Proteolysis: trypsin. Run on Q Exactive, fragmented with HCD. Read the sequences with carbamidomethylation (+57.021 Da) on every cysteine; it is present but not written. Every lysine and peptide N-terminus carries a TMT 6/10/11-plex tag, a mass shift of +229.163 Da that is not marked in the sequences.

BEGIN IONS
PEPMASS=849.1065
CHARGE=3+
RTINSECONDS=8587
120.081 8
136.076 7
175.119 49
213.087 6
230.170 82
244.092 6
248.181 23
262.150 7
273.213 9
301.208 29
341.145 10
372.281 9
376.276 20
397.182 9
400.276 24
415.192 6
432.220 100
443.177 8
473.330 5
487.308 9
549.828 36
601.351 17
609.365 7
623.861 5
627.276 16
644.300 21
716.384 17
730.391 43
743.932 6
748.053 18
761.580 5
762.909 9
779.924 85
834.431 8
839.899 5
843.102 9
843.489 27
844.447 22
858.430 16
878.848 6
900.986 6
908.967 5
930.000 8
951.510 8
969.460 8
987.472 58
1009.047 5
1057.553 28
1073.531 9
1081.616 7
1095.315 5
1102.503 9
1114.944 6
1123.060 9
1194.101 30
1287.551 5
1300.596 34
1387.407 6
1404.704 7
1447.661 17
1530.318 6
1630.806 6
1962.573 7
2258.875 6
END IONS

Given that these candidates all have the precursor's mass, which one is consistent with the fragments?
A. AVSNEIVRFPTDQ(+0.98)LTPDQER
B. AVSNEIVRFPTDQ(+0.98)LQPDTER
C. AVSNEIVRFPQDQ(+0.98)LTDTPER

AVSNEIVRFPTDQ(+0.98)LTPDQER, listed as A.

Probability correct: 0.99
Marked peaks: imm. F = 120.081, y1 = 175.119, PD internal = 213.087, tag ion = 230.170, NE internal = 244.092, a1 = 273.213, b1 = 301.208, PDQ internal = 341.145, a2 = 372.281, b2 = 400.276, y3-NH3 = 415.192, y3 = 432.220, PTDQ(+0.98) internal = 443.177, b3 = 487.308, b8²⁺ = 549.828, b4 = 601.351, y5-NH3 = 627.276, y5 = 644.300, b5 = 730.391, b12²⁺ = 779.924, p-H2O³⁺ = 843.102, b13²⁺ = 844.447, y7 = 858.430, b14²⁺ = 900.986, b15²⁺ = 951.510, y8-H2O = 969.460, y8 = 987.472, b17²⁺ = 1057.553, y18²⁺ = 1073.531, b8-NH3 = 1081.616, y9 = 1102.503, y19²⁺ = 1123.060, y11 = 1300.596, y12 = 1447.661